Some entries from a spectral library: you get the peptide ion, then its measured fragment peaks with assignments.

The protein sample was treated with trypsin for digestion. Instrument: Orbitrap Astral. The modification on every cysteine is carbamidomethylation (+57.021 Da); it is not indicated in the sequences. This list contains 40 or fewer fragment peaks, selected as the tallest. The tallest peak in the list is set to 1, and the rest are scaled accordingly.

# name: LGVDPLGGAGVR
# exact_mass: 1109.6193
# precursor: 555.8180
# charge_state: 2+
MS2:
mz: 129.102 I: 0.11
mz: 130.086 I: 0.12
mz: 147.112 I: 0.14
mz: 159.076 I: 0.24
mz: 159.092 I: 0.19
mz: 171.113 I: 0.20 ion: b(2)
mz: 173.128 I: 0.11
mz: 175.119 I: 0.09 ion: y(1)
mz: 183.149 I: 0.09
mz: 187.071 I: 0.36
mz: 201.123 I: 0.12
mz: 270.181 I: 0.11 ion: b(3)
mz: 272.124 I: 0.14 ion: GVD internal
mz: 285.086 I: 0.10
mz: 316.113 I: 0.13
mz: 363.716 I: 0.31 ion: y(8) 2+
mz: 385.208 I: 0.21 ion: b(4)
mz: 421.228 I: 0.12 ion: y(9) 2+
mz: 516.288 I: 0.35 ion: y(6)
mz: 537.266 I: 0.21
mz: 608.340 I: 0.12
mz: 629.372 I: 0.10 ion: y(7)
mz: 726.425 I: 1.00 ion: y(8)
mz: 794.382 I: 0.13
mz: 797.402 I: 0.22
mz: 808.456 I: 0.14
mz: 841.452 I: 0.40 ion: y(9)
mz: 997.542 I: 0.27 ion: y(11)
Match confidence: near certain, 99%

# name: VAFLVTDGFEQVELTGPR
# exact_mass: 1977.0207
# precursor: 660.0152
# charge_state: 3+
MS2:
mz: 120.080 I: 1.00 ion: immonium F
mz: 136.076 I: 0.21
mz: 143.118 I: 0.21 ion: a(2)
mz: 171.112 I: 0.33 ion: b(2)
mz: 173.128 I: 0.29 ion: VT-CO internal
mz: 201.123 I: 0.27 ion: VT internal
mz: 215.139 I: 0.22 ion: LT internal
mz: 243.133 I: 0.20 ion: EL internal
mz: 272.171 I: 0.22 ion: y(2)
mz: 329.193 I: 0.32 ion: y(3)
mz: 430.240 I: 0.32 ion: y(4)
mz: 431.265 I: 0.44 ion: b(4)
mz: 533.287 I: 0.21
mz: 543.323 I: 0.49 ion: y(5)
mz: 672.366 I: 0.66 ion: y(6)
mz: 771.434 I: 0.46 ion: y(7)
mz: 1028.535 I: 0.25 ion: y(9)
mz: 1029.536 I: 0.26 ion: y(9) iso1
Match confidence: near certain, 99%

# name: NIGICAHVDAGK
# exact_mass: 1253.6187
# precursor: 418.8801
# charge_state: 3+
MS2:
mz: 110.071 I: 0.09 ion: immonium H
mz: 129.102 I: 0.19 ion: y(1)-H2O
mz: 130.086 I: 0.08 ion: y(1)-NH3
mz: 133.043 I: 0.17 ion: immonium C(cam)
mz: 136.075 I: 0.24
mz: 141.102 I: 0.08
mz: 143.117 I: 0.47 ion: IG-CO internal
mz: 147.113 I: 0.12 ion: y(1)
mz: 155.118 I: 0.15
mz: 171.113 I: 0.10 ion: IG internal
mz: 175.119 I: 0.08
mz: 178.053 I: 0.88
mz: 183.112 I: 0.15
mz: 200.139 I: 1.00 ion: a(2)
mz: 204.134 I: 0.13 ion: y(2)
mz: 210.025 I: 0.16
mz: 228.134 I: 0.13 ion: b(2)
mz: 240.018 I: 0.15
mz: 246.055 I: 0.07
mz: 247.062 I: 0.13
mz: 275.171 I: 0.24 ion: y(3)
mz: 288.202 I: 0.07
mz: 288.850 I: 0.10
mz: 306.867 I: 0.10
mz: 331.143 I: 0.08 ion: GIC internal
mz: 384.193 I: 0.19
mz: 384.527 I: 0.35
mz: 390.197 I: 0.16 ion: y(4)
mz: 400.984 I: 0.27
mz: 402.979 I: 0.07
mz: 407.528 I: 0.17
mz: 420.687 I: 0.11 ion: y(8)-NH3 2+
mz: 429.199 I: 0.28 ion: y(8) 2+
mz: 489.266 I: 0.11 ion: y(5)
mz: 514.252 I: 0.70 ion: y(10) 2+
mz: 626.324 I: 0.11 ion: y(6)
mz: 674.365 I: 0.11
mz: 697.361 I: 0.14 ion: y(7)
mz: 753.331 I: 0.10
mz: 857.390 I: 0.26 ion: y(8)
Match confidence: near certain, 99%